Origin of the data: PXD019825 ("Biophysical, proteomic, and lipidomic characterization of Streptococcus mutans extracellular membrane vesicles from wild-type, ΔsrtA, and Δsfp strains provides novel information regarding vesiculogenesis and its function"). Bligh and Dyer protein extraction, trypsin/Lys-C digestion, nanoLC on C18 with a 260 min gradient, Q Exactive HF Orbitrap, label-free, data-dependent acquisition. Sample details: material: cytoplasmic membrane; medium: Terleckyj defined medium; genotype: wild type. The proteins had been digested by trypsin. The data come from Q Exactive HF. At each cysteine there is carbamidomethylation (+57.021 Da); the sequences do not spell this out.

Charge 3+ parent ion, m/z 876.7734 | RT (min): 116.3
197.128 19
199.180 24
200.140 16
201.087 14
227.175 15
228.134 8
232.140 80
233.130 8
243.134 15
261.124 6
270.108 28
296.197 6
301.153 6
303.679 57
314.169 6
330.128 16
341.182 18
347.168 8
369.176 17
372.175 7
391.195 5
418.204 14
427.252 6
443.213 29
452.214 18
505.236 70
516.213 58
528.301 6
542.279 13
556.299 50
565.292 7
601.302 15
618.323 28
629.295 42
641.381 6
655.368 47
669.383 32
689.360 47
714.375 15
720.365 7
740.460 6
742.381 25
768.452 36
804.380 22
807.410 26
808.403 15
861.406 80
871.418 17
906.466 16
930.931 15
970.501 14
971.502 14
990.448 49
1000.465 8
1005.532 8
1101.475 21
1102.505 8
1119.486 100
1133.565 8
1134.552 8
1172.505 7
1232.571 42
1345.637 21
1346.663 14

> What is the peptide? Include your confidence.
1. ILAEELVPGDVM[+15.9949]LIEEGDAISADGR, 99%

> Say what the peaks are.
232.140 y2, 347.168 y3, 418.204 y4, 505.236 y5, 618.323 y6, 689.360 y7, 804.380 y8, 861.406 y9, 990.448 y10, 1119.486 y11, 1232.571 y12, 1345.637 y13, 930.931 y18(2+), 227.175 b2, 427.252 b4, 556.299 b5, 669.383 b6, 768.452 b7, 601.302 y6-17, 301.153 y6-17(2+), 1101.475 y11-18, 199.180 a2, 528.301 a5, 197.128 int(VP), 201.087 int(AE), 243.134 int(EL), 270.108 int(PGD), 314.169 int(LAE), 330.128 int(AEE), 369.176 int(VPGD), 372.175 int(EEL), 443.213 int(LAEE), 516.213 int(PGDVM[+15.9949]), 629.295 int(PGDVM[+15.9949]L)